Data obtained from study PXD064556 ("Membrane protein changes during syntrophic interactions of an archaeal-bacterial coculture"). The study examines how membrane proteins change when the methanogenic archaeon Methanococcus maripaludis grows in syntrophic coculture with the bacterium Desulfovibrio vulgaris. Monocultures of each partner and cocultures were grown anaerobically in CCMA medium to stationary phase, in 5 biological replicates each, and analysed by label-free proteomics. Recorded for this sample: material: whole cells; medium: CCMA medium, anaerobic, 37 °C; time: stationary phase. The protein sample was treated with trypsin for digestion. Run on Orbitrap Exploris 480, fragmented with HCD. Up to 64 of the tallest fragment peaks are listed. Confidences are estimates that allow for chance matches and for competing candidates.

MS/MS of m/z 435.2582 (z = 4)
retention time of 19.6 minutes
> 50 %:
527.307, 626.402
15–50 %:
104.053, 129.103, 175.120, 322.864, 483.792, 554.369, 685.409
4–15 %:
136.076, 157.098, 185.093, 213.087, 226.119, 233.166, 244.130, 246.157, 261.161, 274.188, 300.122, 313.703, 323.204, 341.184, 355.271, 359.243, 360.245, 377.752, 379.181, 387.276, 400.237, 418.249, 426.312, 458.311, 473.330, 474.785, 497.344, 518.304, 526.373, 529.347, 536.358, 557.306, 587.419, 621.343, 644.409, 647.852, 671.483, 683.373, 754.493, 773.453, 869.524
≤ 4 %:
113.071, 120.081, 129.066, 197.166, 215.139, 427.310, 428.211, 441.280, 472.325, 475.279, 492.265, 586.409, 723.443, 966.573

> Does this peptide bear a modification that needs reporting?
Negative.

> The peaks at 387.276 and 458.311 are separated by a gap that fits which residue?
It works out to 71.035, which fits alanine (A) (residue mass 71.037).

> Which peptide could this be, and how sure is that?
{"KLIAAGMSPDKPAALVR": "99%"}

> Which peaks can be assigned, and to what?
175.120 y1
274.188 y2
387.276 y3
458.311 y4
529.347 y5
626.402 y6
313.703 y6(2+)
754.493 y7
377.752 y7(2+)
869.524 y8
966.573 y9
483.792 y9(2+)
322.864 y9(3+)
527.307 y10(2+)
621.343 y12(2+)
355.271 b3
426.312 b4
497.344 b5
554.369 b6
685.409 b7
441.280 y4-17
474.785 y9-18(2+)
475.279 y9-17(2+)
518.304 y10-18(2+)
647.852 y13-18(2+)
683.373 y14-18(2+)
536.358 b6-18
773.453 b16-18(2+)
526.373 a6
129.066 AG internal
157.098 SP-28 internal
185.093 SP internal
213.087 PD internal
244.130 DK internal
300.122 SPD internal
341.184 PDK internal
104.053 immonium M

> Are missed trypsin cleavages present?
The sequence shows 1: after K1.

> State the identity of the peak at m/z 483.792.
Identity of m/z 483.792: y9(2+) - the last 9 residues (PDKPAALVR), charge 2+.

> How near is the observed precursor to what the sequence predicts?
Referenced to the computed m/z of 435.2566, the error is +3.8 ppm.